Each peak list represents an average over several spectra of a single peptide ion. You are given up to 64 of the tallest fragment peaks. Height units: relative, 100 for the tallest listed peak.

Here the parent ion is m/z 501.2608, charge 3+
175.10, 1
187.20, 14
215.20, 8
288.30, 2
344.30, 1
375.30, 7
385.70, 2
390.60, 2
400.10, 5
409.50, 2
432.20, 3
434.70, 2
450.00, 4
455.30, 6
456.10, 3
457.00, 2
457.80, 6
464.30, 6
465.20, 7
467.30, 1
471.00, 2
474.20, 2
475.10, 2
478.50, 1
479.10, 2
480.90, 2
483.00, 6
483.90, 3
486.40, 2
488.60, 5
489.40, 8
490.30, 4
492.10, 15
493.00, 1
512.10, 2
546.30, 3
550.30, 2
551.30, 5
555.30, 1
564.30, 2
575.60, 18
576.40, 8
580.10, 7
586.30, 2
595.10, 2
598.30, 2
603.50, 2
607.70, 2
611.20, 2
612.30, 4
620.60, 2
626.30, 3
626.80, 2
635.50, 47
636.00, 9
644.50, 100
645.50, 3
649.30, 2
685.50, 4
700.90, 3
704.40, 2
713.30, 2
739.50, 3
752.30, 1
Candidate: TIEGHM[Oxidation]LESISLR
Confidence: very high
Chemical formula: C63H108N18O22S
Calculated mass: 1500.7606 Da
Protein: DNA-directed RNA polymerase II subunit rpb1 (rpb1, P36594)
Position in protein: 1268-1280
Order not shown by the fragments: T1-I2, G4-H5, L7-E8, S11-R13
Interpreted peaks: 375.30 = y3, 488.60 = y4, 575.60 = y5, 483.00 = y8++, 580.10 = y10++, 644.50 = y11++, 215.20 = b2, 685.50 = b6, 635.50 = y11-H2O++, 187.20 = a2, 576.40 = y5 iso1

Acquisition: Sample origin: Schizosaccharomyces pombe. Ions fragmented via CID. Fragments were measured at unit resolution, so match them within 0.5 m/z.